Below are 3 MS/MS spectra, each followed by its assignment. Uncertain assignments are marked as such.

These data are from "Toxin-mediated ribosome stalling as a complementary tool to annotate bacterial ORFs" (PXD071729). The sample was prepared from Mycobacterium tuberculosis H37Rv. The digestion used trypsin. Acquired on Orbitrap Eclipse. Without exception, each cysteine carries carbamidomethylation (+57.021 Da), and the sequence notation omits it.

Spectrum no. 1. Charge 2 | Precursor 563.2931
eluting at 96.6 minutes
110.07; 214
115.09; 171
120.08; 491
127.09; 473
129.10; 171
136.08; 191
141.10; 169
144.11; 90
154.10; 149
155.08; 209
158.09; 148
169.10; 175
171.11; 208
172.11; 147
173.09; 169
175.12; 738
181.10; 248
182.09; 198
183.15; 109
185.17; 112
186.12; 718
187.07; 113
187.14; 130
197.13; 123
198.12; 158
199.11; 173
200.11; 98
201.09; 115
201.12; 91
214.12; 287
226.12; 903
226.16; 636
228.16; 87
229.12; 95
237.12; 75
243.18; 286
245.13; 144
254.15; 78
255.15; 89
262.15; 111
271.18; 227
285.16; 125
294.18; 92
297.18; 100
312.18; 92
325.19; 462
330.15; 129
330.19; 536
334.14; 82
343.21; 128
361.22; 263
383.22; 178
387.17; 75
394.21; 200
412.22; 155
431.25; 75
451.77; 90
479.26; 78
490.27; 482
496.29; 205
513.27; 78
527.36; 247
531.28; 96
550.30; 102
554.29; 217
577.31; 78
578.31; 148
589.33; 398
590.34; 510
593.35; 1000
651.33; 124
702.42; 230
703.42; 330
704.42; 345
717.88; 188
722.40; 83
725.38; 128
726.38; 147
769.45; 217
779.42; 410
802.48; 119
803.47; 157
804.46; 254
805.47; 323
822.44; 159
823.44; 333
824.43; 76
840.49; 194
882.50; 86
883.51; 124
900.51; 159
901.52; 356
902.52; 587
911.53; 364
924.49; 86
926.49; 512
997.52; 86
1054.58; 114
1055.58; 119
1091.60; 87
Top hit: QAFGEPIAHR
ID confidence: 0.99
Close rivals: none
PTMs: none | Precursor neutral mass: 1124.572 Da
Identified fragments: 593.35 y5; 175.12 y1; 926.49 y8; 120.08 imm. F; 490.27 y9-H2O^2; 779.42 y7; 554.29 precursor-H2O^2; 110.07 imm. H; 182.09 b2-H2O; 383.22 y3; 158.09 y1-NH3; 172.11 a2; 330.15 b3-NH3; 297.18 y5^2; 200.11 b2; 997.52 y9; 722.40 y6; 334.14 int(FGE); 387.17 b4-NH3

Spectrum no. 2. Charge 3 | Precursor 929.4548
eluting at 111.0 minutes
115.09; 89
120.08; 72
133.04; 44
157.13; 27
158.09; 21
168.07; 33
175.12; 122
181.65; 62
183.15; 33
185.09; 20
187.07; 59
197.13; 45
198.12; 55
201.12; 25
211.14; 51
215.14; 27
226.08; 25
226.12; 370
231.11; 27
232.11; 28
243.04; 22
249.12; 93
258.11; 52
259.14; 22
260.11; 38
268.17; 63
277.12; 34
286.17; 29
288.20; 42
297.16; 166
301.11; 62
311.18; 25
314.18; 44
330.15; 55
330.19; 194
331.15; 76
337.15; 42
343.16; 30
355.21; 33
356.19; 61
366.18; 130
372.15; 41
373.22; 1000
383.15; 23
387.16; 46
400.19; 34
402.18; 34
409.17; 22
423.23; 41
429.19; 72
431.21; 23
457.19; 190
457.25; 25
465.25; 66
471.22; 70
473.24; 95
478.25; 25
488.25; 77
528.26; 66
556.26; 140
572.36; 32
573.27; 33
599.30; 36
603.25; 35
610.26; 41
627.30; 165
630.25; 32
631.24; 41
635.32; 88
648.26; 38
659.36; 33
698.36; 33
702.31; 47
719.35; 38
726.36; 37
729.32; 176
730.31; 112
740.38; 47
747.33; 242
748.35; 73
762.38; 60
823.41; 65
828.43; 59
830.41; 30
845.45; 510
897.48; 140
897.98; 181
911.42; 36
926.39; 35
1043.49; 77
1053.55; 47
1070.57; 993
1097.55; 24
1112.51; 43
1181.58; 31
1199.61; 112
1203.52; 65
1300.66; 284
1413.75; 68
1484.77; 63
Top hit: EFAGENVPQACVAITEPQPLFDPTR
ID confidence: 0.99
Close rivals: none
PTMs: only the fixed ones | Precursor neutral mass: 2785.343 Da
Identified fragments: 373.22 y3; 1070.57 y9; 845.45 y7; 226.12 int(PQ); 1300.66 y11; 747.33 b7; 457.19 int(PQAC); 729.32 b7-H2O; 297.16 int(PQA); 627.30 int(PQACVA); 556.26 int(PQACV); 175.12 y1; 1199.61 y10; 473.24 int(PLFD); 249.12 a2; 635.32 y5; 1043.49 b10; 488.25 y4; 331.15 int(ACV); 120.08 imm. F; 471.22 y4-NH3; 1413.75 y12; 1203.52 b11; 1484.77 y13; 301.11 int(GEN); 356.19 y3-NH3; 828.43 y7-NH3; 187.07 int(GE); 198.12 int(PQ-CO); 330.15 b3-H2O; 258.11 int(AGE); 211.14 int(PL); 1053.55 y9-NH3; 387.16 b4-H2O; 197.13 int(VP); 133.04 imm. C(cam); 631.24 b6-NH3; 423.23 y7^2; 372.15 int(AGEN); 260.11 int(CV); 648.26 b6; 402.18 int(ACVA); 277.12 b2; 400.19 int(GENV); 698.36 int(PQPLFD); 355.21 y3-H2O; 183.15 int(PL-CO); 630.25 b6-H2O; 343.16 int(ENV); 232.11 int(CV-CO); 215.14 int(IT); 478.25 y8-H2O^2; 259.14 y2-NH3; 158.09 y1-NH3

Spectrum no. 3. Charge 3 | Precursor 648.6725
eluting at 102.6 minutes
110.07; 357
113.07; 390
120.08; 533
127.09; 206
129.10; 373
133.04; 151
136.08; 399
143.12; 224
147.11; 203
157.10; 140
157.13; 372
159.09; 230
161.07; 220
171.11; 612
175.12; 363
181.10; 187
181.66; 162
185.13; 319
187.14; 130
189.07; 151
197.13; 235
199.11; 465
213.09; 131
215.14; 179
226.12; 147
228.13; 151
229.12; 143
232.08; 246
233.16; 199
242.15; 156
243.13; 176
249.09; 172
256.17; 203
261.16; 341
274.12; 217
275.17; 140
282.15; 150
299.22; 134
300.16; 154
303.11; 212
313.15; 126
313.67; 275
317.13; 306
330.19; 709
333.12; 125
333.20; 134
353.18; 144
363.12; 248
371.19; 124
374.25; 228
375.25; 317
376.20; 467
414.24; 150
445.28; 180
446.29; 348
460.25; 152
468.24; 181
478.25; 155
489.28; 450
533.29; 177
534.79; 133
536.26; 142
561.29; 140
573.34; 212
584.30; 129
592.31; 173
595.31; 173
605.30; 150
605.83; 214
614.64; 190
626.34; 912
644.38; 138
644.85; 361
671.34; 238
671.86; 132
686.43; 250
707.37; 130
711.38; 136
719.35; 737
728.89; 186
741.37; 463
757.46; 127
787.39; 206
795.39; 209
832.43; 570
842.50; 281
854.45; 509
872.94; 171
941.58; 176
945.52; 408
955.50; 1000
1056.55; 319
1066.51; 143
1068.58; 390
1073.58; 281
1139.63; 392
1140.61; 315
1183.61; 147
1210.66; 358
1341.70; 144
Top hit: GMQIGLDGVQLLGGHGYTK
ID confidence: 0.50
Close rivals: GMQLGLDGVQLLGGHGYTK, probability 0.50
Precursor neutral mass: 1942.996 Da
Identified fragments (top candidate): 719.35 y7; 832.43 y8; 945.52 y9; 136.08 imm. Y; 129.10 y1-H2O; 110.07 imm. H; 1056.55 y10-NH3; 317.13 b3; 1073.58 y10; 161.07 a2; 147.11 y1; 468.24 y4; 189.07 b2; 605.30 y5
Probable co-eluting peptide: TPTACAMAALTLDHLSGGR (3+), giving 175.12 y1; 199.11 b2; 300.16 b3; 371.19 b4; 376.20 y4; 489.28 y5; 626.34 y6; 741.37 y7; 854.45 y8; 955.50 y9; 1068.58 y10; 1139.63 y11; 1210.66 y12; 1341.70 y13